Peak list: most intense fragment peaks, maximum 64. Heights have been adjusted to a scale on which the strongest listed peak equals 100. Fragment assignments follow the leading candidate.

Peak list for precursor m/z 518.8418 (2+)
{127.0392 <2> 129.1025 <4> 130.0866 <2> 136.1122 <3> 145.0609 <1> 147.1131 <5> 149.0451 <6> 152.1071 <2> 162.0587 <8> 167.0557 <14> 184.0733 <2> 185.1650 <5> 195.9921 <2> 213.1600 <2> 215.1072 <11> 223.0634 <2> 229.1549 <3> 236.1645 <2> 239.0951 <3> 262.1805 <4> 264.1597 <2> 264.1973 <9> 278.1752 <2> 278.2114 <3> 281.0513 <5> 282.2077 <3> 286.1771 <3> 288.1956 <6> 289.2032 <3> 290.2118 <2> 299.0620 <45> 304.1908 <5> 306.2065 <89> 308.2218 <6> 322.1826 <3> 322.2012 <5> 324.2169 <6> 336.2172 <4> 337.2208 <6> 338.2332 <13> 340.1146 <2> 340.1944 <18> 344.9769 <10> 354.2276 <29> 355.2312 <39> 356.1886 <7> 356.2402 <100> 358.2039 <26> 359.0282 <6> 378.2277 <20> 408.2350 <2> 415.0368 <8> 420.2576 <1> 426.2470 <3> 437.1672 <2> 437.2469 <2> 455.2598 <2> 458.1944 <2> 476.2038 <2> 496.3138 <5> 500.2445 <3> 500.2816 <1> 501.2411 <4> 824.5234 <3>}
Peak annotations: 229.1549 (y2 +PL); 286.1771 (y3 +G); 496.3138 (y5 +PL); 824.5234 (y8 +SKI); 213.1600 (b2 +VL); 262.1805 (b5-H2O^2); 185.1650 (a2)
Plausible peptides:
  VLSKIPLGPL	25%
  anything else	75%
Precursor neutral mass: 1035.669 Da

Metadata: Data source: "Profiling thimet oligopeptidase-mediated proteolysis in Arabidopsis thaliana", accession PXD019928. Species sampled: Arabidopsis thaliana. Leaves ground in liquid N2, extracted with 10% TCA in acetone; peptides isolated by SCX SPE, desalted on C18; nanoLC on HSS T3 C18, 5-40% acetonitrile gradient; Q Exactive HF-X positive mode, top-20 DDA HCD. The sample: strain: Col-0; material: leaf (rosette); genotype: wild type; time: 6 weeks; extract: TCA/acetone extract, SCX peptide enrichment. The digest was prepared with trypsin. Instrument: Q Exactive HF-X.